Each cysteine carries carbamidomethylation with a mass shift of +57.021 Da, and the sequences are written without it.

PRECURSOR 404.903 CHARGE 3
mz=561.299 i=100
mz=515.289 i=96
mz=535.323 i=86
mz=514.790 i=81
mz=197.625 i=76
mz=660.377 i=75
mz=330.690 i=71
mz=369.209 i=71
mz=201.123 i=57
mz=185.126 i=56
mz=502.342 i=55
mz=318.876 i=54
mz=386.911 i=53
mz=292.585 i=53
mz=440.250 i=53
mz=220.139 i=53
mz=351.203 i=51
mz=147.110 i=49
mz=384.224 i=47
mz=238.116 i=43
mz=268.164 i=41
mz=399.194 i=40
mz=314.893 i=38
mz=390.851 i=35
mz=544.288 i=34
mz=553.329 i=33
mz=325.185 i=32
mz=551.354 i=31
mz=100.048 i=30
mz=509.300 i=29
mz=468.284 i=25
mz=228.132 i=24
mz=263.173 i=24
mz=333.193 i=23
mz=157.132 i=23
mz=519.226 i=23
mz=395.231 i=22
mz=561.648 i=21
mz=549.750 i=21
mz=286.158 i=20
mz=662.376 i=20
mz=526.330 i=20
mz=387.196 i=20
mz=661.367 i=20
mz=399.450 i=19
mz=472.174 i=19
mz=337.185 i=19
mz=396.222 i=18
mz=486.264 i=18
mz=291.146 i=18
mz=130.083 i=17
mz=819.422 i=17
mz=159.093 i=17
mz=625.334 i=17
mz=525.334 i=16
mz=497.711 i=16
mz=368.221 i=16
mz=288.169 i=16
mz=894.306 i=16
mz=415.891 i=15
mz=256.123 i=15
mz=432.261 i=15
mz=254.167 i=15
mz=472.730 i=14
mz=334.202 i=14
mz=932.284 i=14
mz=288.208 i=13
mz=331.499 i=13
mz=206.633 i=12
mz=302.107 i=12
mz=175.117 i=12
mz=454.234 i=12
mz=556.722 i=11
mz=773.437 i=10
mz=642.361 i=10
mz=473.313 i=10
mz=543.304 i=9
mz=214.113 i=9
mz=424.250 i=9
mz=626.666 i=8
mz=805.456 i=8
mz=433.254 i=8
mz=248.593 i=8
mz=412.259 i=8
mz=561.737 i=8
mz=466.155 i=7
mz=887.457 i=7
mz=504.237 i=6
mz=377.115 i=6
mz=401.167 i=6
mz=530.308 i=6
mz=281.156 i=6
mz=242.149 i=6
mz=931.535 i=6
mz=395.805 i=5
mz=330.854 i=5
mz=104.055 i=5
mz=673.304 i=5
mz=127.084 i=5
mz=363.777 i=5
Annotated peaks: 147.110: y1+ +K; 333.193: y2+ +W; 432.261: y3+ +V; 561.299: y4+ +E; 281.156: y4++; 660.377: y5+ +V; 330.690: y5++; 931.535: y8+ +GTI; 514.790: y9++ +P; 185.126: b2+ +LA; 440.250: b5+ +PGT; 553.329: b6+ +I; 642.361: y5-H2O+; 535.323: b6-H2O+; 157.132: a2+; 468.284: internal PGTIV; 159.093: imm. W; 515.289: y9++ 13C
ID: LAPGTIVEVWK
Confidence in the match: 99%
Molecular formula: C58H93N13O15; Intensity explained: 32%; Bonds covered: 8 of 10; Protein match: Beta-hexosaminidase subunit beta (HEXB, P07686); Species: Homo sapiens; Residues whose order the peaks leave open: L1-A2, G4-T5

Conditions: In terms of species, the sample is from Homo sapiens. The sample: strain: HepaRG; material: differentiated HepaRG cells. The proteins had been digested by trypsin. Instrument | 6550 iFunnel Q-TOF LC/MS.